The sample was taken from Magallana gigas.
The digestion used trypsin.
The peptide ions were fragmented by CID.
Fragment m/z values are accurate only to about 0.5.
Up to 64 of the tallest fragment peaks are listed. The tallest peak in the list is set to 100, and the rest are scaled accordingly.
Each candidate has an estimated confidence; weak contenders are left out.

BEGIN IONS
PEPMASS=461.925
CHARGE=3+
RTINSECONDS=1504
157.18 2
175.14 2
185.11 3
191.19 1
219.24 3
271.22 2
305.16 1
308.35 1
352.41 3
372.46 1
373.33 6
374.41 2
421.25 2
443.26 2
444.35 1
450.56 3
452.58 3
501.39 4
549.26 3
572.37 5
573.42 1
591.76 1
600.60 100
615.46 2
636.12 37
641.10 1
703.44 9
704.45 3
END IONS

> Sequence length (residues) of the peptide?
A total of 13 residues.

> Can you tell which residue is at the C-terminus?
R, arginine.

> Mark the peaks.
[(450.56, "y8²⁺"), (600.60, "y11²⁺"), (636.12, "y12²⁺"), (185.11, "b2"), (501.39, "y4-NH3")]

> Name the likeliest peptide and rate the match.
LAGNEGVKPLTER
Estimated confidence: 0.99

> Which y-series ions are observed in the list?
y8, y11 and y12.

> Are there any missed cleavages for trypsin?
There are none.

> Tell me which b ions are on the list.
b2.